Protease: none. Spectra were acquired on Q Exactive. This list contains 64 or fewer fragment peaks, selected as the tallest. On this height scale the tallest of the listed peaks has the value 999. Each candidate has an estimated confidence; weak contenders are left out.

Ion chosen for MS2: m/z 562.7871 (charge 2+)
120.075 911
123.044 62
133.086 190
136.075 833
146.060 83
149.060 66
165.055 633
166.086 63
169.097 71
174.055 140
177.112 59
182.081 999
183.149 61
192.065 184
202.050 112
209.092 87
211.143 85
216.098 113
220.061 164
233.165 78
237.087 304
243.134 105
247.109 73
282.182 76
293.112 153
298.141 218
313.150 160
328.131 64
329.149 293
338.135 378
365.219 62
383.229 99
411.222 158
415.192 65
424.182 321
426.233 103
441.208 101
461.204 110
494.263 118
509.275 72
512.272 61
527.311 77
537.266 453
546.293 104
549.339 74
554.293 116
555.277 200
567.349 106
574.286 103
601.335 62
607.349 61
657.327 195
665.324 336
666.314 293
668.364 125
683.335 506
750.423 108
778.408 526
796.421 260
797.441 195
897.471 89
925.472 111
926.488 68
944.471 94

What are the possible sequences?
QPSQLELFY
Confidence in the match: 0.99

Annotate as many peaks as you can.
y1 182.081; Imm-Y 136.075; b7-H2O 778.408; b6 683.335; b5-NH3 537.266; b6-H2O 665.324; b4-NH3 424.182; b6-NH3 666.314; y2 329.149; b7 796.421; internal PSQLE 555.277; b3 313.150; internal PSQLEL 668.364; b5 554.293; internal SQ 216.098; b8-H2O 925.472; internal LE 243.134; internal PSQL 426.233; b4 441.208; b2-NH3 209.092